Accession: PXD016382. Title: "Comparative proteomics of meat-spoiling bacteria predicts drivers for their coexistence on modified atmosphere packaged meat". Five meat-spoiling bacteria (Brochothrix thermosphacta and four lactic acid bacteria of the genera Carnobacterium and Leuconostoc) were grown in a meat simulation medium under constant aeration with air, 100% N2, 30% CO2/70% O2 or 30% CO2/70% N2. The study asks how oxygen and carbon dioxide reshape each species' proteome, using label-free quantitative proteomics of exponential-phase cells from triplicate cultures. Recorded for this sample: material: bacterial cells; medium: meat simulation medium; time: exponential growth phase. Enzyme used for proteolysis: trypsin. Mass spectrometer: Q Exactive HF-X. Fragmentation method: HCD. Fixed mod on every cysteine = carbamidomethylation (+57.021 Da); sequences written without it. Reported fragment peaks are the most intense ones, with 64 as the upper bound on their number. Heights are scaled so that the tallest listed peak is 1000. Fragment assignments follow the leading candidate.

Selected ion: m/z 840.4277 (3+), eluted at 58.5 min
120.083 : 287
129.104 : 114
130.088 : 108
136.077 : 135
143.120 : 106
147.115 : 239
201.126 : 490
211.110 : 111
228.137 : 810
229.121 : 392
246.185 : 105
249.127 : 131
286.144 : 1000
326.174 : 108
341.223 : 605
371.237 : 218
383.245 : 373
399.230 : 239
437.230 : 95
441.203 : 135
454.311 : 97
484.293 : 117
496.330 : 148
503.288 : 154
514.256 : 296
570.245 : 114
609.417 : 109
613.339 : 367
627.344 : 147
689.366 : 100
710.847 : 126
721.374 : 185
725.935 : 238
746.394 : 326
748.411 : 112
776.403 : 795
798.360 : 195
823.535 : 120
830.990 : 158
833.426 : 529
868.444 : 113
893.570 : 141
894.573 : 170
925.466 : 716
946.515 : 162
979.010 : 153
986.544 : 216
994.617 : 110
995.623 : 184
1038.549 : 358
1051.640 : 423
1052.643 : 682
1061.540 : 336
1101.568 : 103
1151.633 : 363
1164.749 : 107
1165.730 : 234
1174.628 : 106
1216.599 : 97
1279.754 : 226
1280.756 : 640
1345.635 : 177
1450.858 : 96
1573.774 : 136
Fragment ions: y1 +K (147.115) | y4 +DLQ (503.288) | y5 +W (689.366) | y6 +G (746.394) | y7 +S (833.426) | y8 +I (946.515) | y9 +D (1061.540) | y10 +L (1174.628) | b4 (484.293) | b5 +E (613.339) | b6 +Y (776.403) | b7^2+ +P (437.230) | b8 +I (986.544) | b9 +D (1101.568) | b10 +D (1216.599) | b11 +E (1345.635) | y1-H2O (129.104) | y1-NH3 (130.088) | y3-NH3 (371.237) | a6 (748.411) | internal-PID (326.174) | internal-PIDD (441.203) | internal-PIDDE (570.245) | immonium Y (136.077)
Suggested sequence: RDVIEYPIDDELDISGWDLQK [98%]
Monoisotopic mass: 2518.2227 Da; Backbone bonds with an ion: 15 of 20; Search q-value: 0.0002; From protein: Nucleotidyltransferase domain-containing protein (RAK27_13070, A0AAW9JY81); Location: 64-84; Order taken from the database: R1-I4, D18-Q20
Probably mixed in: DIGIDLGTANVLIHVK/2 at m/z 839.49, with b2 (229.121) | y2 (246.185) | b3 (286.144) | y3 (383.245) | b4 (399.230) | y4 (496.330) | b5 (514.256) | y5 (609.417) | b6 (627.344) | y8 (893.570) | y9 (994.617) | y10 (1051.640) | y12 (1279.754)